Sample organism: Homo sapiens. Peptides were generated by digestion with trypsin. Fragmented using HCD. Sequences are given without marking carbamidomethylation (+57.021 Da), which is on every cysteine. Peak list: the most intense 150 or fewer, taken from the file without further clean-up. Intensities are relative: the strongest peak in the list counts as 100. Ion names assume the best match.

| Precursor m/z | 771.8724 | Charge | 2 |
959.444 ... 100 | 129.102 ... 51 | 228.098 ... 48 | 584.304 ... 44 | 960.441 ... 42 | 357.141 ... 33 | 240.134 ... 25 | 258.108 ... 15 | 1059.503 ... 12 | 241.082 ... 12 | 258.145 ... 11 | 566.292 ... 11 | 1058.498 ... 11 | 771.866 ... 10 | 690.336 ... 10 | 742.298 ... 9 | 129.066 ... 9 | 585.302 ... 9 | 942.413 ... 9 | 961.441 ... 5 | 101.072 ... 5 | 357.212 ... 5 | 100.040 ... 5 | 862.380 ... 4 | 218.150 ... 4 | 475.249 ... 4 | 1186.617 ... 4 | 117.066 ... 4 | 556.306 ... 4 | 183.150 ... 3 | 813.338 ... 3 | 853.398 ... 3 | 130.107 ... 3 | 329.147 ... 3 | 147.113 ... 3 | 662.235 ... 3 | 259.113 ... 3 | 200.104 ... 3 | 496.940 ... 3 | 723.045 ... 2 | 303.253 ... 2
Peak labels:
147.113	y1
218.150	y2
475.249	y4
690.336	y6
862.380	y8
959.444	y9
1058.498	y10
1186.617	y11
100.040	b1
228.098	b2
357.141	b3
584.304	b5
853.398	b8
129.102	y1-H2O
942.413	y9-NH3
566.292	b5-H2O
200.104	a2
329.147	a3
556.306	a5
240.134	int EK-H2O
258.108	int QE
258.145	int EK
357.212	int EKV
101.072	imm(Q)
130.107	y1-H2O 13C
259.113	int QE 13C
585.302	b5 13C
960.441	y9 13C
961.441	y9 13C2
1059.503	y10 13C
ID: [+42.0106]-GQEKVPGDSQQEAK 99%
PTMs: acetylation on the N-terminus | Chemical formula: C63H103N19O26 | Precursor mass error: -1.2 ppm | Explained intensity: 89% | Backbone bonds with an ion: 10 of 13 | Protein match: Breast carcinoma-amplified sequence 1 (BCAS1, O75363) | Organism: Homo sapiens